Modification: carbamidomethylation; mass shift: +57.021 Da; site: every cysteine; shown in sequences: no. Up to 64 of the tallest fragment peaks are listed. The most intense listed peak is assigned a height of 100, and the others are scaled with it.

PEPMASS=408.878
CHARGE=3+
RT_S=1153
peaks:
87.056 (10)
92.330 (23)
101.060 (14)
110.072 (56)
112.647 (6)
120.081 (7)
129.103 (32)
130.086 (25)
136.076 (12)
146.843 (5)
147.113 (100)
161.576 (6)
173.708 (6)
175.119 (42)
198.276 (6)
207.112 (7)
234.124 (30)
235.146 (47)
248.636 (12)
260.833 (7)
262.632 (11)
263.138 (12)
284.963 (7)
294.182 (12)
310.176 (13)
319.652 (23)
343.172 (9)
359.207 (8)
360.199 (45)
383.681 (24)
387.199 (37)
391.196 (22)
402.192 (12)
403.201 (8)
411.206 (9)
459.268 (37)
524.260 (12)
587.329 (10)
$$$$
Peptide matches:
1. RTEHNQVANR (99%)
Share of listed intensity explained: 45% | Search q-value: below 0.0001 | Organism: Mus musculus
Interpreted peaks:
87.056	immonium N
110.072	immonium H
175.119	y1
262.632	b4++
319.652	b5++
343.172	y3-NH3
359.207	a3
360.199	y3
383.681	b6++
387.199	b3
403.201	prec-NH3+++
411.206	y7-NH3++
459.268	y4
524.260	b4
587.329	y5

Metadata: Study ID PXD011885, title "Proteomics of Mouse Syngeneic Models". Sample source (organism): Mus musculus. Recorded for this sample: strain: LLCsr; tumor type: lung cancer; extract: membrane-enriched fraction. Enzyme used for proteolysis: trypsin. Fragmentation was carried out by HCD, with Q Exactive as the instrument.